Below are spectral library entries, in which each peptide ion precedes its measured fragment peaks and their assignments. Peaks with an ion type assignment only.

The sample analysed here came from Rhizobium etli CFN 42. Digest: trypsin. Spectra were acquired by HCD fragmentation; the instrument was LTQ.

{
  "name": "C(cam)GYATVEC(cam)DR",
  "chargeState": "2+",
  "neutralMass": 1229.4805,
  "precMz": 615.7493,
  "masses": [133.044, 136.076, 158.093, 175.120, 190.065, 218.060, 290.147, 353.129, 363.114, 381.125, 416.687, 450.178, 452.162, 535.199, 579.222, 606.744, 678.290, 761.326, 779.339, 832.365, 850.376, 995.427, 1013.440, 1070.461],
  "heights": [1438, 2179, 188, 2837, 1136, 5474, 328, 2078, 346, 8247, 211, 1464, 886, 602, 3464, 958, 4529, 323, 9131, 753, 10000, 392, 3560, 2076],
  "annotation": ["a1", "imm. Y", "y1-NH3", "y1", "a2", "b2", "y2", "a3", "b3-H2O", "b3", "y7-H2O++", "y3", "b4", "b5-H2O", "y4", "prec-H2O++", "y5", "y6-H2O", "y6", "y7-H2O", "y7", "y8-H2O", "y8", "y9"]
}
Estimated confidence: 0.99

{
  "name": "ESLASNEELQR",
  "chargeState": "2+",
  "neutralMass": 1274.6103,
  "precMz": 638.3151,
  "masses": [175.120, 189.088, 199.072, 217.083, 272.161, 303.179, 312.157, 330.167, 383.194, 401.204, 416.263, 464.730, 470.227, 521.271, 545.306, 674.352, 771.366, 788.393, 857.416, 858.403, 875.425, 928.454, 929.441, 946.463, 1059.546],
  "heights": [1426, 446, 1459, 1234, 287, 922, 3203, 1038, 834, 331, 1260, 349, 316, 287, 1400, 1677, 346, 3020, 463, 678, 10000, 479, 602, 7178, 1238],
  "annotation": ["y1", "a2", "b2-H2O", "b2", "internal SLA", "y2", "b3-H2O", "b3", "b4-H2O", "b4", "y3", "y8-H2O++", "b5-H2O", "y9-H2O++", "y4", "y5", "y6-NH3", "y6", "y7-H2O", "y7-NH3", "y7", "y8-H2O", "y8-NH3", "y8", "y9"]
}
Estimated confidence: 0.99

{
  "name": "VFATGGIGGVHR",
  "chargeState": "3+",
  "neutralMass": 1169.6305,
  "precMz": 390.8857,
  "masses": [110.072, 112.088, 120.082, 131.082, 145.098, 158.093, 159.077, 173.093, 175.120, 191.119, 216.099, 219.114, 219.150, 247.145, 263.150, 287.136, 312.180, 348.204, 376.714, 411.249, 427.237, 468.270, 508.264, 525.292, 638.377, 695.398, 752.420, 853.468],
  "heights": [1118, 1883, 7011, 476, 690, 1211, 415, 547, 10000, 959, 741, 553, 2966, 862, 500, 776, 642, 486, 626, 344, 319, 854, 316, 5922, 684, 1027, 3193, 1006],
  "annotation": ["imm. H", "imm. R-NH3", "imm. F", "internal TG-CO", "internal AT-CO", "y1-NH3", "internal TG", "internal AT", "y1", "internal FA-CO", "internal TGG", "internal FA", "a2", "b2", "y5++", "internal ATGG", "y2", "y7++", "y8++", "y3", "y9++", "y4", "y5-NH3", "y5", "y6", "y7", "y8", "y9"]
}
Estimated confidence: 0.99

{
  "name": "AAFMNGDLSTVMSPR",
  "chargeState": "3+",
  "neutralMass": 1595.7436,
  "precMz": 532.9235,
  "masses": [115.087, 120.082, 143.083, 175.120, 272.174, 287.101, 290.151, 359.206, 421.189, 490.247, 589.315, 690.366, 707.284, 777.397],
  "heights": [1387, 6145, 1140, 5723, 998, 1021, 1669, 3292, 1742, 10000, 3521, 2714, 993, 2112],
  "annotation": ["a2", "imm. F", "b2", "y1", "y2", "internal NGD", "b3", "y3", "b4", "y4", "y5", "y6", "b7", "y7"]
}
Estimated confidence: 0.99

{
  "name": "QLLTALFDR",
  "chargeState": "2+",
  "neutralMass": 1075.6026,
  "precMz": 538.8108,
  "masses": [120.082, 145.098, 173.093, 175.120, 187.145, 197.130, 214.156, 215.140, 224.141, 225.125, 242.151, 290.147, 337.225, 338.209, 355.236, 409.234, 437.217, 438.272, 439.256, 509.311, 529.806, 550.301, 621.339, 722.387, 817.460, 835.471, 884.490, 948.558],
  "heights": [849, 256, 390, 2473, 417, 2191, 3975, 990, 2776, 476, 1816, 586, 939, 832, 1035, 297, 2429, 260, 970, 264, 6440, 4038, 5532, 8604, 513, 10000, 311, 905],
  "annotation": ["imm. F", "internal TA-CO", "internal TA", "y1", "internal LT-CO", "internal LT-H2O", "a2", "internal LT", "b2-H2O", "b2-NH3", "b2", "y2", "b3-H2O", "b3-NH3", "b3", "y7-H2O++", "y3", "b4-H2O", "b4-NH3", "b5-H2O", "prec-H2O++", "y4", "y5", "y6", "y7-H2O", "y7", "b8-H2O", "y8"]
}
Estimated confidence: 0.99